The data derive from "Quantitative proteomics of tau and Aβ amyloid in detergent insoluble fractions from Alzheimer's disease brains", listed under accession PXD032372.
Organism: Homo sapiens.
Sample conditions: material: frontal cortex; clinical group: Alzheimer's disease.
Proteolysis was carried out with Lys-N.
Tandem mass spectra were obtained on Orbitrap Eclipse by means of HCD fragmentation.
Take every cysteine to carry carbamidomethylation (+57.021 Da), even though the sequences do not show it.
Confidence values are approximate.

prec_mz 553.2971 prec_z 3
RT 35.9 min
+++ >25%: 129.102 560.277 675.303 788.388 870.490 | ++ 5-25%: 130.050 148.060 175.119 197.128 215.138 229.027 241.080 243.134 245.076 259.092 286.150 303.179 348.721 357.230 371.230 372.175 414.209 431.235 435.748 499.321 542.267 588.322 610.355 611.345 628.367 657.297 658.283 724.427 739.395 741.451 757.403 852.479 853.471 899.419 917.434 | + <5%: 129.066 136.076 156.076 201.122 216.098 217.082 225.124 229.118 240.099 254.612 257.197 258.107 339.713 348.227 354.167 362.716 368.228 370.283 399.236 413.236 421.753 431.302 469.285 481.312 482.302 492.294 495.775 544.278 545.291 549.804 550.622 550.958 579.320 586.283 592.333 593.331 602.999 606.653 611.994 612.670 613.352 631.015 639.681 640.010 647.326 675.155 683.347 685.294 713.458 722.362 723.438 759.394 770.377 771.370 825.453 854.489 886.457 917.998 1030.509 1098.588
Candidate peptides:
1. KKLEELELDEQQR, 99%
Modified residues: none
Protein match: Dual specificity mitogen-activated protein kinase kinase 1 (MAP2K1, Q02750)
Species: Homo sapiens
Precursor neutral mass: 1656.869 Da
Residues the ladder does not order: none
Annotated peaks: 129.102 -> b2++, 175.119 -> y1, 201.122 -> int(LD-CO), 215.138 -> int(LE-CO), 217.082 -> int(DE-CO), 225.124 -> int(LE-H2O), 229.118 -> int(LD), 240.099 -> int(EQ-H2O), 241.080 -> int(EE-H2O), 243.134 -> int(LE), 245.076 -> int(DE), 257.197 -> b2, 258.107 -> int(EQ), 259.092 -> int(EE), 286.150 -> y2-NH3, 303.179 -> y2, 354.167 -> int(LEE-H2O), 362.716 -> b6-NH3++, 370.283 -> b3, 371.230 -> b6++, 372.175 -> int(LEE), 414.209 -> y3-NH3, 431.235 -> y3, 435.748 -> b7++, 481.312 -> b4-H2O, 482.302 -> b4-NH3, 492.294 -> b8++, 499.321 -> b4, 542.267 -> y4-H2O, 549.804 -> b9++, 560.277 -> y4, 610.355 -> b5-H2O, 611.345 -> b5-NH3, 628.367 -> b5, 657.297 -> y5-H2O, 658.283 -> y5-NH3, 675.303 -> y5, 713.458 -> a6, 723.438 -> b6-H2O, 724.427 -> b6-NH3, 741.451 -> b6, 770.377 -> y6-H2O, 771.370 -> y6-NH3, 788.388 -> y6, 852.479 -> b7-H2O, 853.471 -> b7-NH3, 870.490 -> b7, 899.419 -> y7-H2O, 917.434 -> y7, 1030.509 -> y8, 1098.588 -> b9